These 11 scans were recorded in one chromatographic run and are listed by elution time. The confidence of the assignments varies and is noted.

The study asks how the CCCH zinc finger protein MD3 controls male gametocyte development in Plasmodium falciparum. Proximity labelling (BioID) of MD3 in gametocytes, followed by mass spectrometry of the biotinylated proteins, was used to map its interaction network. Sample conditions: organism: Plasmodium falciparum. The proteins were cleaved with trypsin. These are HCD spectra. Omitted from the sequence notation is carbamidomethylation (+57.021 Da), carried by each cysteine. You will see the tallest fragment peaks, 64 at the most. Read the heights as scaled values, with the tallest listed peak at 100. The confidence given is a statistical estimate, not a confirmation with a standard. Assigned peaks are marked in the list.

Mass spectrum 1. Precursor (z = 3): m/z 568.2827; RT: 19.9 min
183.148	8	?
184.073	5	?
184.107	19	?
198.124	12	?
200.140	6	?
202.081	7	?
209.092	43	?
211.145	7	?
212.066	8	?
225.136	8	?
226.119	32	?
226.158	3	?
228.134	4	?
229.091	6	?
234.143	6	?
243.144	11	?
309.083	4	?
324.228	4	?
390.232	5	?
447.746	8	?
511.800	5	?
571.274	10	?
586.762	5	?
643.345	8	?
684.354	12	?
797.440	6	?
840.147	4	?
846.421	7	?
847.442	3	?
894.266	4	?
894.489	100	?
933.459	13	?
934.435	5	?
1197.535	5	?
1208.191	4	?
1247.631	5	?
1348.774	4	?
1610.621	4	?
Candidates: unassigned

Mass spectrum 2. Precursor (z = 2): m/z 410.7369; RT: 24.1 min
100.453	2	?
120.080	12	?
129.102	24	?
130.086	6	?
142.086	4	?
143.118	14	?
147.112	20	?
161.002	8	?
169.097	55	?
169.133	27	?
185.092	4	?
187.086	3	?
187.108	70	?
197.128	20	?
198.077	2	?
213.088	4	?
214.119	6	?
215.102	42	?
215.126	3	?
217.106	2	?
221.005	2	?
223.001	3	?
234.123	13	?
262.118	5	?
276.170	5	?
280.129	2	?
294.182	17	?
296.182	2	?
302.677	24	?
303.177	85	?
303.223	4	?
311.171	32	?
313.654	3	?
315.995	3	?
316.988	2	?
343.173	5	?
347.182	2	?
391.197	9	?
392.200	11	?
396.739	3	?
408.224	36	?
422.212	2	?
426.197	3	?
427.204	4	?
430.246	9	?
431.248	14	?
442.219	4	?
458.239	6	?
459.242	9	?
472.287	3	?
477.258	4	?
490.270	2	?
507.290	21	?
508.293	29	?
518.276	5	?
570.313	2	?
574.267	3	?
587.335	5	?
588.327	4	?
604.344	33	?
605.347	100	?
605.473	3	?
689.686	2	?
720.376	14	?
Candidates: not identified

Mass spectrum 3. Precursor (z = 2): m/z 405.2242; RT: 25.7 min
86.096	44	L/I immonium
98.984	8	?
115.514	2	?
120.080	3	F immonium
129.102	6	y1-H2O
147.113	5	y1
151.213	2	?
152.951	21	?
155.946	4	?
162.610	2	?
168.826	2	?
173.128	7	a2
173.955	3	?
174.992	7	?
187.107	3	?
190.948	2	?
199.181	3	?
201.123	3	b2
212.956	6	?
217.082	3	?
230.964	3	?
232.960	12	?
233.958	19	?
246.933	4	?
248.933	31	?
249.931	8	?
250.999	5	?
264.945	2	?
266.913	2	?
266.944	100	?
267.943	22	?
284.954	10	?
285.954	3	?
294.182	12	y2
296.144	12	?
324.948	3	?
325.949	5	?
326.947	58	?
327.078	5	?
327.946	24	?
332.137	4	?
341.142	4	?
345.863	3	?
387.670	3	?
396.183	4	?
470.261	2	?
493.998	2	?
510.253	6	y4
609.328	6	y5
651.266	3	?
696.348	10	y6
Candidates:
1. LSVSEFK (confidence 85%)

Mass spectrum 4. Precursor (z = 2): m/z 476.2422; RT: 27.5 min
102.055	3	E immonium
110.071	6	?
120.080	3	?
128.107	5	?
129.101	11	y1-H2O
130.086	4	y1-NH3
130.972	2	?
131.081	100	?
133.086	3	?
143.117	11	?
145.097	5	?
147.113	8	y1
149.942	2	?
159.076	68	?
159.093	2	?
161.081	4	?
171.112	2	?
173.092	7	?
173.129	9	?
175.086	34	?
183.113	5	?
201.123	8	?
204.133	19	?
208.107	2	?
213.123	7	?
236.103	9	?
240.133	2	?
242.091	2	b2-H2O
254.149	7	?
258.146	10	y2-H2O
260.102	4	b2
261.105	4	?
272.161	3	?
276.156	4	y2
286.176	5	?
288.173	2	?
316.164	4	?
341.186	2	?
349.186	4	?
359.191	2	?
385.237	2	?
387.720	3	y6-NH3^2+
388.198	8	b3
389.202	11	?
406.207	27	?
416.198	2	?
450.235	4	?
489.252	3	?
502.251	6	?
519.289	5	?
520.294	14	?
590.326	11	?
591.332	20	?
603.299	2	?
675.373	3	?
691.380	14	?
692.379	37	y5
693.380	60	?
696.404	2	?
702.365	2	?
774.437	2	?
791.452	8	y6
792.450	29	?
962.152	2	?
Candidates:
1. CVKKCEK (confidence 70%)

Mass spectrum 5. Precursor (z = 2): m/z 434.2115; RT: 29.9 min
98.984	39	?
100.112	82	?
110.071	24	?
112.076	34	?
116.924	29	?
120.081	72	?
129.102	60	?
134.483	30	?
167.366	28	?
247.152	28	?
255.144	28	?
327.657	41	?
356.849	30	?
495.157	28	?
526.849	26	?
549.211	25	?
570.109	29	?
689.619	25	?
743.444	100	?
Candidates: unassigned

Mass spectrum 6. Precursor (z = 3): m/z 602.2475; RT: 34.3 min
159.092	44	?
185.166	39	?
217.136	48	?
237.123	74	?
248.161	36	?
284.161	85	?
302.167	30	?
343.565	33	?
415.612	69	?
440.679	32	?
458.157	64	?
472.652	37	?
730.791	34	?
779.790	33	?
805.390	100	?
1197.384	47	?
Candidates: no reliable match

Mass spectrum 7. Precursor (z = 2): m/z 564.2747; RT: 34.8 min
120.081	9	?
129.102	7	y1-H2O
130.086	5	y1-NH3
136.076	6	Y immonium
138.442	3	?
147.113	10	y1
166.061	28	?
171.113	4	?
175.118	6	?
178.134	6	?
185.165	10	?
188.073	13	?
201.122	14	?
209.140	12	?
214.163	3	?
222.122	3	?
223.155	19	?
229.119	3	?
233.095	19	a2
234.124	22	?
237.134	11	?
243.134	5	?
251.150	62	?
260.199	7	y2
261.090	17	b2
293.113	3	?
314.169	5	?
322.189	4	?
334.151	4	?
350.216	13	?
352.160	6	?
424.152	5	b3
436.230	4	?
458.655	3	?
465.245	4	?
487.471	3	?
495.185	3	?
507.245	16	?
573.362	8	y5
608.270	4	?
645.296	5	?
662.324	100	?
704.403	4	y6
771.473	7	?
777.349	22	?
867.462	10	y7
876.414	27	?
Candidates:
1. MEYMALELK (confidence 80%)
Further peaks fit a co-eluting peptide: LHVDPENFR, 2+, precursor 563.78. Ions: y1 175.118, b2 251.150, y2 322.189, y3 436.230, b4 465.245, y5 662.324, y6 777.349

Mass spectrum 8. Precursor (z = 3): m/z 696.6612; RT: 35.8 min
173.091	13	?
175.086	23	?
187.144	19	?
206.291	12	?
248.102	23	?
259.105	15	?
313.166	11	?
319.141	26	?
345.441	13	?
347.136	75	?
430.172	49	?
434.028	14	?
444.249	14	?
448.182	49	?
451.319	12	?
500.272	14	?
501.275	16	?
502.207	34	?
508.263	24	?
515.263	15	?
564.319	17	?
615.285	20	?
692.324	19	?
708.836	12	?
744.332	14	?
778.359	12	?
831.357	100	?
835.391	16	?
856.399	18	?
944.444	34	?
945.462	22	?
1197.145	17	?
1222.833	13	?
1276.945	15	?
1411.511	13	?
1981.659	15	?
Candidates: no reliable match

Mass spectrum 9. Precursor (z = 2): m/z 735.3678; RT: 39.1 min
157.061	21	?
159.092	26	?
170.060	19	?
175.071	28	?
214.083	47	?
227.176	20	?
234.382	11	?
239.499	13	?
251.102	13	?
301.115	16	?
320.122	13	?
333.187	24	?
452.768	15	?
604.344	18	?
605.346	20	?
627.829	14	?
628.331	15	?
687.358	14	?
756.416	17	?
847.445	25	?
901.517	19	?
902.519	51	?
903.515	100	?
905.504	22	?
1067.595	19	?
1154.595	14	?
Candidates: unknown

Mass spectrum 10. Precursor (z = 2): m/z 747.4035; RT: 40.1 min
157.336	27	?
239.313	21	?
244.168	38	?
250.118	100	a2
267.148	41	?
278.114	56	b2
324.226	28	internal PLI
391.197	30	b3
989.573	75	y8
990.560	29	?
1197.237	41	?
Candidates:
1. NYINPLIYINEK (confidence 80%)

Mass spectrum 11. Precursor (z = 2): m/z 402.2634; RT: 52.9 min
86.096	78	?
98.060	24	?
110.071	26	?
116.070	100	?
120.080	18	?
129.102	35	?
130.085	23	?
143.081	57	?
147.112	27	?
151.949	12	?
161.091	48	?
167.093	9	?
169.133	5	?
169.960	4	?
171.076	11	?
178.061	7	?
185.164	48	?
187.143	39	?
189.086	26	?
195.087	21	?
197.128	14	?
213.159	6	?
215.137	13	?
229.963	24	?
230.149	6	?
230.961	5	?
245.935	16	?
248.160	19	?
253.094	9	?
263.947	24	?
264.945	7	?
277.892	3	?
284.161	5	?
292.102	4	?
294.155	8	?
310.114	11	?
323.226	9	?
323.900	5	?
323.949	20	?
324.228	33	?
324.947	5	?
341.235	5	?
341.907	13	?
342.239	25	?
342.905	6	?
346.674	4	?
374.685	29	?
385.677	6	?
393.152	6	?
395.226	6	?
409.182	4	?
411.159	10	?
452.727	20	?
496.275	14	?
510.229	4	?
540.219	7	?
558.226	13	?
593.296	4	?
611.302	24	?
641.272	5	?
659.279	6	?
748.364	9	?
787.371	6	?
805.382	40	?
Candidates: no reliable match
A peptide near this m/z would explain some peaks: STLVGHDTFTK, 3+, precursor 402.54. Ions: y1 147.112, b2 189.086, y2 248.160, y3 395.226, y4 496.275, y5 611.302, y6 748.364, y7 805.382